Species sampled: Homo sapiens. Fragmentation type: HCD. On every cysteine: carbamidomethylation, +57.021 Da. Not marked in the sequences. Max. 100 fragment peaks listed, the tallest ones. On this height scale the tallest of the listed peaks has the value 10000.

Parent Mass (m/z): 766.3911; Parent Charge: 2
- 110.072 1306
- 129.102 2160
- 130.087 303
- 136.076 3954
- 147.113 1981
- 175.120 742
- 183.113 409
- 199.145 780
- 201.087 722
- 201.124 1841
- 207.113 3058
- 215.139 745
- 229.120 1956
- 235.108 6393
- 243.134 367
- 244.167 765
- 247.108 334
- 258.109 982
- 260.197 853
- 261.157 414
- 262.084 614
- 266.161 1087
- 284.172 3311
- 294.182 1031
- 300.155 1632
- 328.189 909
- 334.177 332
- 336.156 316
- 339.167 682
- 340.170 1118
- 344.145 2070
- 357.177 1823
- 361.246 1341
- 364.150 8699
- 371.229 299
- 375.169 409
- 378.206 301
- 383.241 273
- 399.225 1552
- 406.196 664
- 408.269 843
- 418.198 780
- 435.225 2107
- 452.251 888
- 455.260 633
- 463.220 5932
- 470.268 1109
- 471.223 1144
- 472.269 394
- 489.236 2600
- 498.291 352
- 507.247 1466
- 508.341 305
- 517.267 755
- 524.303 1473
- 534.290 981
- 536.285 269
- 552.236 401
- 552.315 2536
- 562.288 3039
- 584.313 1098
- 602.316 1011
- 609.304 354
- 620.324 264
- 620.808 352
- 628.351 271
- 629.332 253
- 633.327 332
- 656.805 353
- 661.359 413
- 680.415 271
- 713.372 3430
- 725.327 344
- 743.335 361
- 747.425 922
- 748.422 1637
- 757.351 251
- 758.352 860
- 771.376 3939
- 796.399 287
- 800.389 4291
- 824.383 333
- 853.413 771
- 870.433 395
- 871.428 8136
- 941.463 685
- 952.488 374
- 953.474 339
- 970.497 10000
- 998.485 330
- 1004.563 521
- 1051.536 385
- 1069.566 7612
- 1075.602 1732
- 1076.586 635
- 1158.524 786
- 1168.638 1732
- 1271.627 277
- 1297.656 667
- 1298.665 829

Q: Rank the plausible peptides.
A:
  YAEVVVASENSVHK (prob. 0.99)

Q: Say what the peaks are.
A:
y9: 970.50
b3: 364.15
y8: 871.43
y10: 1069.57
b2: 235.11
b4: 463.22
y7: 800.39
imm(Y): 136.08
y2: 284.17
a2: 207.11
b5: 562.29
y1-H2O: 129.10
a4: 435.23
y1: 147.11
internal-EV: 229.12
internal-EV-CO: 201.12
y11: 1168.64
internal-AEV: 300.16
internal-AEVV: 399.23
imm(H): 110.07
y4: 470.27
y5: 584.31
y2-H2O: 266.16
a5: 534.29
internal-EVV: 328.19
internal-VV: 199.15
y8-H2O: 853.41
internal-AE: 201.09
b6: 661.36
y9-H2O: 952.49
y9-NH3: 953.47
a3: 336.16
y1-NH3: 130.09
y3: 383.24